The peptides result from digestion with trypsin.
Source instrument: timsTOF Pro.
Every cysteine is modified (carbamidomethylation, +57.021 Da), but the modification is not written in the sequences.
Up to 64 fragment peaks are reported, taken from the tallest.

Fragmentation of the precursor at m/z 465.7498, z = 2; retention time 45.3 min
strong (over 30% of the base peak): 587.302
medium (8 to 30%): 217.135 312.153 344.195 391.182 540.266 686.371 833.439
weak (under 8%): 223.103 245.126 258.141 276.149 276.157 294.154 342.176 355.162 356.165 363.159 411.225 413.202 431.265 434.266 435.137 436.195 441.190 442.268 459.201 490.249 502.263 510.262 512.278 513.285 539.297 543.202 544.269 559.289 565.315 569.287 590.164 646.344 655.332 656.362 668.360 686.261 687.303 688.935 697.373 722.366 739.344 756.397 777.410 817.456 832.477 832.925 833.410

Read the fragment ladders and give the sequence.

The precursor at m/z 465.7498 with charge 2+ has a neutral mass of 929.485 Da.

Start at 19.018 (water plus a proton) and follow the y series from the C-terminus:
y2 276.157: +257.139 = tentatively E + K, or R + T, order unknown
y3 391.182: +115.025 = D
y4 490.249: +99.067 = V
y5 587.302: +97.053 = P
y6 686.371: +99.069 = V
y7 833.439: +147.068 = F
Spacing between the final y ion and MH+: 97.05 = P

Starting from a proton (1.007), the b series reads from the N-terminus:
b2 245.126: +244.119 = tentatively F + P, or L/I + M, order unknown
b3 344.195: +99.069 = V
b ion 655.332: +311.137 = an open gap
Gap between the last b ion and the whole peptide (MH+, less water): 257.15 = tentatively E + K, or R + T, order unknown

Sequence with mass gaps: PFVPVD{257.139}.

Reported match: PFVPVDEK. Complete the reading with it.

EK accounts for the 257.139 gap (calc. 257.138).
Whole peptide: calculated 929.486 Da, measured 929.485.

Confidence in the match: 0.99
Fragment ions: 587.302 [y5], 686.371 [y6], 833.439 [y7], 312.153 [internal PVD], 344.195 [b3], 391.182 [y3], 217.135 [a2], 411.225 [internal VPVD], 490.249 [y4], 245.126 [b2], 258.141 [y2-H2O], 294.154 [y5^2], 668.360 [y6-H2O], 276.157 [y2], 655.332 [b6], 569.287 [y5-H2O]